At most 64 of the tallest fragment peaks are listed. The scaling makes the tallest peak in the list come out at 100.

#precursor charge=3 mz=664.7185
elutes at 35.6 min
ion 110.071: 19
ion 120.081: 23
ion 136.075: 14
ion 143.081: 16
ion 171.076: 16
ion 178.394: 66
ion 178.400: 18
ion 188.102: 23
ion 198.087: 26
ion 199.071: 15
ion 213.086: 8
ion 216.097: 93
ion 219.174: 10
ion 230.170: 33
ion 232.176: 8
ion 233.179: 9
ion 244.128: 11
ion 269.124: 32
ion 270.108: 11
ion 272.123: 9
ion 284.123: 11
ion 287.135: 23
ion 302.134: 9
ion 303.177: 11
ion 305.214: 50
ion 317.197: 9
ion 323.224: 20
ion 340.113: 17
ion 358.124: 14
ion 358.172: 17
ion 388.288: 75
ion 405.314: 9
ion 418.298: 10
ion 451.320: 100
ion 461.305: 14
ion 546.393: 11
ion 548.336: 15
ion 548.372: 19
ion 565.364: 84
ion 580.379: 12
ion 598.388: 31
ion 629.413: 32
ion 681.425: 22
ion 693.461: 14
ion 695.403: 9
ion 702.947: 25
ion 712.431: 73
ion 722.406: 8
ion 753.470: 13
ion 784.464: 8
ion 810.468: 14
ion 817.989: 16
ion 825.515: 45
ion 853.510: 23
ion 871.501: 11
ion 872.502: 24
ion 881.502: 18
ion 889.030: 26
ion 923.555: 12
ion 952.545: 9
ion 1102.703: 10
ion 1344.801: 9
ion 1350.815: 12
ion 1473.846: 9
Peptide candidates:
1. NTAAETFK(tmtpro)LFNK(tmtpro) (confidence 99%)
Modified residues: a TMTpro tag on K8 and a TMTpro tag on K12 | Elemental formula: C79[13C]14H148N18[15N]4O25 | Precursor mass error: -0.0 ppm | Intensity explained: 62% | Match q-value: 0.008
Ion assignments: y1 451.320, y2 565.364, y3 712.431, y4 825.515, y5²⁺ 629.413, y6²⁺ 702.947, y7²⁺ 753.470, y8²⁺ 817.989, y9²⁺ 853.510, y10²⁺ 889.030, b2 216.097, b3 287.135, b4 358.172, y2-NH3 548.336, y3-NH3 695.403, b2-H2O 198.087, b2-NH3 199.071, b3-H2O 269.124, b3-NH3 270.108, a2 188.102, int. AA 143.081, int. TAA 244.128, int. AAE 272.123, int. AET-H2O 284.123, int. AET 302.134, int. K(tmtpro)L 546.393, int. FK(tmtpro) 580.379, int. TFK(tmtpro) 681.425, int. FK(tmtpro)L 693.461, int. ETFK(tmtpro) 810.468, F immonium 120.081, cleaved tag 305.214

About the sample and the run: organism=Saccharomyces cerevisiae. The sample: strain: W303; material: cells; genotype: wild type; medium: YEPD (yeast extract, peptone, glucose); method: TMT isobaric labelling. Proteolysis was carried out with trypsin. Fragment ions were generated by HCD.